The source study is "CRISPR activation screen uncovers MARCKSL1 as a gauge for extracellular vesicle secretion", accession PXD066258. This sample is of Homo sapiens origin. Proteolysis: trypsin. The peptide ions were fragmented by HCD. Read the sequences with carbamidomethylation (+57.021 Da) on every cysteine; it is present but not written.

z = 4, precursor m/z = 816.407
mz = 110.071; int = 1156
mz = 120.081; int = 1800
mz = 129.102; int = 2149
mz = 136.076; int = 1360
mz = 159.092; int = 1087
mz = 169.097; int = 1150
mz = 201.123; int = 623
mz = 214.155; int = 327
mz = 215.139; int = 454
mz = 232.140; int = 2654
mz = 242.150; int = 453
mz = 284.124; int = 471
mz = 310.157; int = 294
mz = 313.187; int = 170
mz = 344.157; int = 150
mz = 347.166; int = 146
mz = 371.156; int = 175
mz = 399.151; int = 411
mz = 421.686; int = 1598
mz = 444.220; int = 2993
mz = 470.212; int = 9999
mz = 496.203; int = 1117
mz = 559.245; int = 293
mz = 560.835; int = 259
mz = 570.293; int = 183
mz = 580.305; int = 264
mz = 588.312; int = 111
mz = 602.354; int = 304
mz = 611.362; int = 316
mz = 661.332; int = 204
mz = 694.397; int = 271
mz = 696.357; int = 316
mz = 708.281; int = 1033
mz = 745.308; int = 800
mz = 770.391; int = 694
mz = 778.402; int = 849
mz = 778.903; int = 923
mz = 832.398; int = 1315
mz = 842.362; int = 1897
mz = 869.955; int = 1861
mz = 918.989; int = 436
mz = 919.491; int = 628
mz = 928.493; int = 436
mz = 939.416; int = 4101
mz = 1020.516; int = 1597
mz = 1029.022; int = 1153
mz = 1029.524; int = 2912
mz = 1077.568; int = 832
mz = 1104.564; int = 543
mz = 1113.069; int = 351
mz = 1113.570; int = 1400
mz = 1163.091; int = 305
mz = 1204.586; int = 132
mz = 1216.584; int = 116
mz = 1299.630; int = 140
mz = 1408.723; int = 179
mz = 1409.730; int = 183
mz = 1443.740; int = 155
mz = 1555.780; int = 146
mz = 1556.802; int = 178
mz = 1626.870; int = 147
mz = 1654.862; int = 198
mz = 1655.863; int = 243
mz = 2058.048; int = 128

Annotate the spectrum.
232.140	y2 +GR
347.166	y3 +D
444.220	y4 +P
559.245	y5 +D
745.308	y7 +GE
842.362	y8 +P
421.686	y8 2+
939.416	y9 +P
470.212	y9 2+
242.150	b2 +QL
1077.568	b8
1408.723	b11 +PAY
778.402	b12 2+ +F
1654.862	b13 +V
1029.022	b17 2+
1113.069	b19 2+ +PA
696.357	b11-NH3 2+
918.989	b15-H2O 2+
1020.516	b17-NH3 2+
214.155	a2
1626.870	a13
169.097	PA internal
201.123	VT internal
284.124	DPA internal
371.156	SDPA internal
399.151	PGED internal
496.203	PPGED internal
110.071	imm(H)
120.081	imm(F)
136.076	imm(Y)
159.092	imm(W)
778.903	b12 2+ iso1
919.491	b15-H2O 2+ iso1
1409.730	b11 iso1
1655.863	b13 iso1

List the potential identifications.
- QLWWGHRIPAYFVTVSDPAVPPGEDPDGR - very strong

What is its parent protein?
Valine--tRNA ligase (VARS1, P26640), residues 724 to 752.

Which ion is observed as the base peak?
m/z: 470.212 | Ion: y9 2+ | Description: the last 9 residues (PPGEDPDGR), charge 2+

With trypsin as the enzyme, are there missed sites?
No cut occurred after R7, so the count is 1.